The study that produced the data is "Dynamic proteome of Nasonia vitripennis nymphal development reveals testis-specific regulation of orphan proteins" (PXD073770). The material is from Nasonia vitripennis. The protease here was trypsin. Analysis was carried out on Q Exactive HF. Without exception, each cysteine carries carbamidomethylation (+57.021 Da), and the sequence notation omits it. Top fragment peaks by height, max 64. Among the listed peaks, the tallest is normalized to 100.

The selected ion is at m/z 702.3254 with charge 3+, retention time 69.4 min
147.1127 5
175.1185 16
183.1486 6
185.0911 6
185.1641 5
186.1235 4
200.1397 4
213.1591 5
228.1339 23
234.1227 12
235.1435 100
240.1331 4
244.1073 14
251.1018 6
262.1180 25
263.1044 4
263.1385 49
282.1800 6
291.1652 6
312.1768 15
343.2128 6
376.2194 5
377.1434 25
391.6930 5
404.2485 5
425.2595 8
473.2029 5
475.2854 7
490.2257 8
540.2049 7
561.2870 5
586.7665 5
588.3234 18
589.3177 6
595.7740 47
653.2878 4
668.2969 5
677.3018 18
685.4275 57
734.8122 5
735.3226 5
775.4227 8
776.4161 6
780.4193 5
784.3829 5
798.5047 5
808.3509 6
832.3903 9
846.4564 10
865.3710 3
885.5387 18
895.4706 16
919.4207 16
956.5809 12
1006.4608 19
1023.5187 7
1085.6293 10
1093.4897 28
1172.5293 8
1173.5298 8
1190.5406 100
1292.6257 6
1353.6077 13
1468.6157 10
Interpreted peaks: 175.1185 (y1) | 312.1768 (y2) | 425.2595 (y3) | 588.3234 (y4) | 832.3903 (y6) | 919.4207 (y7) | 1006.4608 (y8) | 1093.4897 (y9) | 1190.5406 (y10) | 595.7740 (y10(2+)) | 1353.6077 (y11) | 677.3018 (y11(2+)) | 1468.6157 (y12) | 734.8122 (y12(2+)) | 808.3509 (y13(2+)) | 865.3710 (y14(2+)) | 263.1385 (b2) | 376.2194 (b3) | 1172.5293 (y10-H2O) | 586.7665 (y10-H2O(2+)) | 668.2969 (y11-H2O(2+)) | 735.3226 (b6-NH3) | 235.1435 (a2) | 185.0911 (internal PS) | 185.1641 (internal VI-CO) | 200.1397 (internal IN-CO) | 213.1591 (internal VI) | 228.1339 (internal IN) | 234.1227 (internal NF-CO) | 262.1180 (internal NF) | 377.1434 (internal NFD) | 490.2257 (internal INFD) | 540.2049 (internal NFDY) | 1173.5298 (y10-H2O iso1)
Shortlist:
* YVINFDYPSSSEDYIHR: 0.99
PTMs: none | Molecular formula: C96H133N23O31 | Monoisotopic mass: 2103.9538 Da | Error: +0.3 ppm | Bond coverage: 14 of 16 | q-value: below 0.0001 | Protein: RNA helicase (100119520, A0A7M7QJ42) | Residues: 470-486 | Measured neutral mass: 2103.954 Da | Residues the ladder does not order: Y1-V2, E12-D13